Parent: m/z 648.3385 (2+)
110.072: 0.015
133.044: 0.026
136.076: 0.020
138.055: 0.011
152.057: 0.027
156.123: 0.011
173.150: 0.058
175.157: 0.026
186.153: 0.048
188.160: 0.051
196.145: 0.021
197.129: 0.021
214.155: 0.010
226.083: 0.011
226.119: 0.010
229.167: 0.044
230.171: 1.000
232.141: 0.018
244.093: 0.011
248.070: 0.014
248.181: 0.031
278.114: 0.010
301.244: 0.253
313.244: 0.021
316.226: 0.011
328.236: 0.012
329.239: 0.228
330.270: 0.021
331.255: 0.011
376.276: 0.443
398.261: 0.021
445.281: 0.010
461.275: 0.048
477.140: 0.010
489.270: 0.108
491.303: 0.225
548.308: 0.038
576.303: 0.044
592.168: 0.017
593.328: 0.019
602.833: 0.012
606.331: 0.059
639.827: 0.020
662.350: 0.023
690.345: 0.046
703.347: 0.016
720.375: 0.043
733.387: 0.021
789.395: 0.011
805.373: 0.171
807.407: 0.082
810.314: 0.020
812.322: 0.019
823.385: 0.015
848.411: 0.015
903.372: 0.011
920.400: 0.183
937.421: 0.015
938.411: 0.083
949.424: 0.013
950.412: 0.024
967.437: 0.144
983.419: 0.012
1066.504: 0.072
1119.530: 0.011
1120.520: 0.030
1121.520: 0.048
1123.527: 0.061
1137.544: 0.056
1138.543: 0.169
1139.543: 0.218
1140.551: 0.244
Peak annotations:
immonium C(cam)	133.044
intact tag	230.171
internal C(+57.02)S	248.070
a1	301.244
b1	329.239
y1	376.276
a2	461.275
internal C(+57.02)SND	477.140
b2	489.270
y2	491.303
a3	548.308
b3	576.303
y3	606.331
precursor-NH3^2	639.827
a4	662.350
b4	690.345
y4-NH3	703.347
y4	720.375
y5-H2O	789.395
b5	805.373
y5	807.407
b6-NH3	903.372
b6	920.400
y6-H2O	949.424
y6-NH3	950.412
y6	967.437
Leading candidate: (+229.16)-VC(+57.02)SNDN(+0.98)K(+229.16)
Assignment confidence: 0.99
Modifications: a TMT 6/10/11-plex tag on the N-terminus, carbamidomethylation on C2, deamidation on N6 and a TMT 6/10/11-plex tag on K7; Formula: C47[13C]8H92N12[15N]2O19S; Calculated mass: 1294.6593 Da; Backbone bonds with an ion: 6 of 6; Observed mass: 1294.662 Da

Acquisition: organism=Mus musculus. Experimental condition: strain: C57BL/6J; material: pancreatic islets.